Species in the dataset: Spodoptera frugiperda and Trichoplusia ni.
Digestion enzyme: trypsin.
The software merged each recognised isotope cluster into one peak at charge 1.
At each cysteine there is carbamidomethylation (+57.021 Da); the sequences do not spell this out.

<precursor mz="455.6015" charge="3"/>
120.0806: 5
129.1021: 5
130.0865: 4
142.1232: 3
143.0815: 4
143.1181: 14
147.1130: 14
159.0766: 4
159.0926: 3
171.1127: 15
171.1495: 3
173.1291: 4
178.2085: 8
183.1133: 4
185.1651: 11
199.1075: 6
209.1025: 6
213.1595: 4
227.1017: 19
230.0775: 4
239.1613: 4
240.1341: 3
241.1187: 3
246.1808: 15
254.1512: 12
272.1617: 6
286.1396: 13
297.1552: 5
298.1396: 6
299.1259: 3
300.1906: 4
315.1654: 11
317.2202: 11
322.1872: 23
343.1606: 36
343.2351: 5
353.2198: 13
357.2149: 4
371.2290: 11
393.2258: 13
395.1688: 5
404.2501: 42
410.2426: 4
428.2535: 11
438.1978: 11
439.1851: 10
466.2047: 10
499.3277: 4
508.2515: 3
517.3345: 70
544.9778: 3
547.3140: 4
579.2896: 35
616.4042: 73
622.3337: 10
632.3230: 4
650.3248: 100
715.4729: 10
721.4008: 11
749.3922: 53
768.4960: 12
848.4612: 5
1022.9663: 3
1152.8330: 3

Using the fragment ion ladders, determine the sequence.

The precursor appears at m/z 455.6015 with charge 3+; its neutral mass is 1363.783 Da.

y ladder, starting at 19.018 for water plus a proton, read from the C-terminus:
y1 147.1130: +128.0952 = K
y2 246.1808: +99.0678 = V
y3 317.2202: +71.0394 = A
y4 404.2501: +87.0299 = S
y5 517.3345: +113.0844 = L/I
y6 616.4042: +99.0697 = V
y7 715.4729: +99.0687 = V
From: last y ion; to: whole peptide (MH+); difference: 649.32 = a gap of unknown composition

b ladder, read from the N-terminal end, beginning with a proton (1.007):
b? 322.1872: +321.1799 = a gap of unknown composition
b? 393.2258: +71.0386 = A
b? 508.2515: +115.0257 = maybe D
b? 579.2896: +71.0381 = A
b? 650.3248: +71.0352 = A
b? 749.3922: +99.0674 = V
b? 848.4612: +99.0690 = V

Together the steps give (321.1799 Da)A(115.0257 Da)AAVVLSAVK, with each open stretch written as its mass. I and L are not distinguished.

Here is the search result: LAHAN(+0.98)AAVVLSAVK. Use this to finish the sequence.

The gap of 321.1799 is LAH, calculated 321.180.
The gap of 115.0257 is N(+0.98), calculated 115.027.
The whole peptide comes to 1363.782 Da, against 1363.783 measured.

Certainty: confident
Labelled peaks: 129.10 y1-H2O; 130.09 y1-NH3; 143.08 int. AA; 143.12 int. AV-CO; 147.11 y1; 159.08 int. SA; 171.11 int. AV; 185.17 int. VL-CO; 209.10 int. AH; 213.16 int. VL; 246.18 y2; 254.15 int. LSA-H2O; 272.16 int. LSA; 300.19 y3-NH3; 317.22 y3; 322.19 b3; 371.23 int. VLSA; 393.23 b4; 395.17 int. AHAN(+0.98); 404.25 y4; 499.33 y5-H2O; 508.25 b5; 517.33 y5; 579.29 b6; 616.40 y6; 622.33 a7; 650.32 b7; 715.47 y7; 721.40 a8; 749.39 b8; 768.50 y8-H2O; 848.46 b9